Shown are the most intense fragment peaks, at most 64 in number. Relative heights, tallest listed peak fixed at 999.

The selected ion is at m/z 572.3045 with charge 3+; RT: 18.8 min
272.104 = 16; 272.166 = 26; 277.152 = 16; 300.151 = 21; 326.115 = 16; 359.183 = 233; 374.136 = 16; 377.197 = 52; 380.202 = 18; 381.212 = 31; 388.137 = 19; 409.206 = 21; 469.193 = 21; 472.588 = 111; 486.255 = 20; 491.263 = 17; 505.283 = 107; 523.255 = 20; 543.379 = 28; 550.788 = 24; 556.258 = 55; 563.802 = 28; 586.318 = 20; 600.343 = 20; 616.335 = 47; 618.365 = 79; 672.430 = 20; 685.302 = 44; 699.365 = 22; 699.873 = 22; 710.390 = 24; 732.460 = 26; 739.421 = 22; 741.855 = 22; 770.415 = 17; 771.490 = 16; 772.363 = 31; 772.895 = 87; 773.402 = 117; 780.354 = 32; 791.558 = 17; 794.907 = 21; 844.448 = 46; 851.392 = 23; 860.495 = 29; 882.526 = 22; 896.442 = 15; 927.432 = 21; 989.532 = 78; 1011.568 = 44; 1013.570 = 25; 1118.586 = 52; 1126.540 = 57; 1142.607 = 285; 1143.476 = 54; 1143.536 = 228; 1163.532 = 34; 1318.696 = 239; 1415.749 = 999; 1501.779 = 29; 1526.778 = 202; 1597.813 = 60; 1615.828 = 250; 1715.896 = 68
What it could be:
- VAEPSLEEELLKW(ox)R: 75%
Precursor neutral mass: 1713.892 Da
Fragment matches:
377.197  y2+
505.283  y3+
618.365  y4+
860.495  y6+
989.532  y7+
1118.586  y8+
616.335  y9++
1318.696  y10+
1415.749  y11+
472.588  y11+++
772.895  y12++
1615.828  y13+
300.151  b3+
359.183  y2-H2O+
550.788  y8-H2O++
699.365  y11-H2O++
699.873  y11-NH3++
1526.778  y12-H2O+
1597.813  y13-H2O+
272.166  a3+
556.258  int PSLEE
685.302  int PSLEEE
773.402  y12++ M+1

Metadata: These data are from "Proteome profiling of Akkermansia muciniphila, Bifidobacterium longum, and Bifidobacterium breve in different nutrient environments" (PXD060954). The sample was sourced from Akkermansia muciniphila ATCC BAA-835. Sample details: strain: ATCC BAA-835; treatment: monoculture; medium: BHI base medium; material: cell pellet; time: 24 h. Digestion of the proteins employed trypsin. Run on timsTOF Pro.